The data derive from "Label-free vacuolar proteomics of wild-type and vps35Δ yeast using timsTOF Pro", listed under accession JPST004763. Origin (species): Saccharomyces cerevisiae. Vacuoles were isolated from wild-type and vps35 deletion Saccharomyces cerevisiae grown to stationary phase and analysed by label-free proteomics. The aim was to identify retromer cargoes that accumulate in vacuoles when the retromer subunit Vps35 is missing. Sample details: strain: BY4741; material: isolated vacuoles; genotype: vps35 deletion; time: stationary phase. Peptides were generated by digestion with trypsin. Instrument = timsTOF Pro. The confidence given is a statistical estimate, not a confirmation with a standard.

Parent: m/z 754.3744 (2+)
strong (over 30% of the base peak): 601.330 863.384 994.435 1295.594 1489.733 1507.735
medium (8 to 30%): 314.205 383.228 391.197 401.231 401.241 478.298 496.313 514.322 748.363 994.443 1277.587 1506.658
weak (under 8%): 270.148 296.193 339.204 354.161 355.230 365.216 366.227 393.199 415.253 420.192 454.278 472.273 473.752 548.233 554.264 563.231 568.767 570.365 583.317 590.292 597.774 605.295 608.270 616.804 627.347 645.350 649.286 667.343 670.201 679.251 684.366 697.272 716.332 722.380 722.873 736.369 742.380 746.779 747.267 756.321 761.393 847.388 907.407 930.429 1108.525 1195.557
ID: LVTSIMDM[+15.9949]PISRE
Match confidence: confident
PTMs: oxidation on M8
Molecular formula: C63H110N16O22S2
Theoretical neutral mass: 1506.7422 Da
Error: -5.3 ppm
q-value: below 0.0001
Protein: Sorting nexin MVP1 (MVP1, P40959)
Position in protein: 499-511
Species: Saccharomyces cerevisiae
Measured neutral mass: 1506.734 Da
Peaks accounted for: 296.19 b3-18, 314.21 b3, 383.23 b4-18, 391.20 y3, 401.24 b4, 454.28 internal PISR, 496.31 b5-18, 514.32 b5, 554.26 y9^2+, 583.32 y5-18, 597.77 y10^2+, 601.33 y5, 627.35 b6-18, 684.37 y6-64, 722.38 precursor-64^2+, 742.38 b7-18, 748.36 y6, 863.38 y7, 930.43 y8-64, 994.44 y8, 1277.59 y11-18, 1295.59 y11